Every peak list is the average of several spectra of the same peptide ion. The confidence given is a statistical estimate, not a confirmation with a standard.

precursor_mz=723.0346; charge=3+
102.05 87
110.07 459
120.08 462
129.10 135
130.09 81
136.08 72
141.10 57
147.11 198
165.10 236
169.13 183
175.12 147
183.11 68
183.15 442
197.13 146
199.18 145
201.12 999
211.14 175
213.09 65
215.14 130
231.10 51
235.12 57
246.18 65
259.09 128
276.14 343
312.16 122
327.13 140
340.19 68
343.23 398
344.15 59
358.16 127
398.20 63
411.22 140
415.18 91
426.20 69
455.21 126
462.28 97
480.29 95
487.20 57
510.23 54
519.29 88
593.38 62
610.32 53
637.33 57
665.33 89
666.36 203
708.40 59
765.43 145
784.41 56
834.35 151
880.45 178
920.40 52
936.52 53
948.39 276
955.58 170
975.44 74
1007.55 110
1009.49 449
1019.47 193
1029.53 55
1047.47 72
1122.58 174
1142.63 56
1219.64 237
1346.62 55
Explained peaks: 102.05 (Imm-E), 110.07 (Imm-H), 129.10 (y1-18), 130.09 (y1-17), 147.11 (y1), 201.12 (a2), 246.18 (y2), 340.19 (internal-EIP), 343.23 (y3), 344.15 (internal-DLD), 358.16 (b3), 415.18 (internal-ADLD), 462.28 (y4-18), 480.29 (y4), 487.20 (b4), 593.38 (y5), 708.40 (y6), 784.41 (y14^2+), 834.35 (b7), 920.40 (a8), 936.52 (y8), 948.39 (b8), 1007.55 (y9), 1019.47 (a9), 1047.47 (b9), 1346.62 (b12)
Peptide candidates:
  DLEEIPDNVIADLDIHPVK, carrying a sodium ion in place of a proton (+21.982 Da) at an undetermined site - 99%
Protein: Lon protease (lon, P0A9M0)

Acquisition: Source organism: Escherichia coli. The method of fragmentation was HCD.